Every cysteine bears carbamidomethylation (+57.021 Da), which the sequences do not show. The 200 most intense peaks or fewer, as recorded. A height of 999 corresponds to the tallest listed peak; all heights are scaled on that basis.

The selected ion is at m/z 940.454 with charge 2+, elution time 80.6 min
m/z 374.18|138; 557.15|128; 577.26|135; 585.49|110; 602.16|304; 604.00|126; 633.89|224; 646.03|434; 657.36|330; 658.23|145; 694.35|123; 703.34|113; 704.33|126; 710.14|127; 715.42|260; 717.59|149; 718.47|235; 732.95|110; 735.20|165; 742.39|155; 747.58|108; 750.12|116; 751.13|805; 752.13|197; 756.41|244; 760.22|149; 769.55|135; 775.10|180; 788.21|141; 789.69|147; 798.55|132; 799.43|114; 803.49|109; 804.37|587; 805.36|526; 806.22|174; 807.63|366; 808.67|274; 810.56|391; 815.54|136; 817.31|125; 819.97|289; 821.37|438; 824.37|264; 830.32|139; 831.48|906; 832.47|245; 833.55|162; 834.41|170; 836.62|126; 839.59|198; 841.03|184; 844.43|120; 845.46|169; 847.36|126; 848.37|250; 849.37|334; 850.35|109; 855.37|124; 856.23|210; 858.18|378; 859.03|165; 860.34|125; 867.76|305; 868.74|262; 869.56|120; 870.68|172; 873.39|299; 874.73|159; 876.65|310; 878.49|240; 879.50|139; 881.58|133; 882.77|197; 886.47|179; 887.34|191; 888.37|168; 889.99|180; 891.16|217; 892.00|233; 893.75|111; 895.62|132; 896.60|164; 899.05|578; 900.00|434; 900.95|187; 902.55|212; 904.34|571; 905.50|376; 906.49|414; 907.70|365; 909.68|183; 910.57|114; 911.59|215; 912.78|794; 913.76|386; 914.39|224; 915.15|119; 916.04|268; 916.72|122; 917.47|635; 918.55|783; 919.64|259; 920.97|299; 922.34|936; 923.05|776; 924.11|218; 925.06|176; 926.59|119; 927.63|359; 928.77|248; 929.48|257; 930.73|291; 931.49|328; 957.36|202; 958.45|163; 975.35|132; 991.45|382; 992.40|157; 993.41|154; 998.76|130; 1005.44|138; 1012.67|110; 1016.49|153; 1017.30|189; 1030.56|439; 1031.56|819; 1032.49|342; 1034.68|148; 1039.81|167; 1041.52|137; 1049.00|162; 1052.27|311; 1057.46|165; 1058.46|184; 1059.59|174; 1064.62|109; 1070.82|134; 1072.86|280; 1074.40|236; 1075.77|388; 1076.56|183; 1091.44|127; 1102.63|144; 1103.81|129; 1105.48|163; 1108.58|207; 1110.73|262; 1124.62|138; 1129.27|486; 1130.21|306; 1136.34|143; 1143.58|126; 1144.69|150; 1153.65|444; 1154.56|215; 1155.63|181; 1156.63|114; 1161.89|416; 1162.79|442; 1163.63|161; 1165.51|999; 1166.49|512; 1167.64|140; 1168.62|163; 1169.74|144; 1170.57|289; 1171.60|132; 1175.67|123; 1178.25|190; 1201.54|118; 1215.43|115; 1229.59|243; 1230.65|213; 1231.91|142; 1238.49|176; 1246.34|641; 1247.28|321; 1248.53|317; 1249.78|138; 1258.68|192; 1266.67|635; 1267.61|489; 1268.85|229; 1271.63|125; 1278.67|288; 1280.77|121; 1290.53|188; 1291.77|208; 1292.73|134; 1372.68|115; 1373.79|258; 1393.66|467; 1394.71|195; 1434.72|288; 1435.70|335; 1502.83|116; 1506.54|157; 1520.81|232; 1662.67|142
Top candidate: MELIDIGDGDDIEVFAK, 0.90
Mods: none
Bond coverage: 9 of 16
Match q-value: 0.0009
Peak annotations: 821.37 (y7); 1108.58 (y10); 1165.51 (y11); 1278.67 (y12); 1393.66 (y13); 810.56 (y15++); 374.18 (b3); 602.16 (b5); 715.42 (b6); 887.34 (b8); 1662.67 (b15); 931.49 (precursor-H2O++); 1166.49 (y11 iso1); 1394.71 (y13 iso1)

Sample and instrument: The digesting enzyme was trypsin. Fragmentation | CID. The fragment scans are low resolution (about ±0.5 m/z).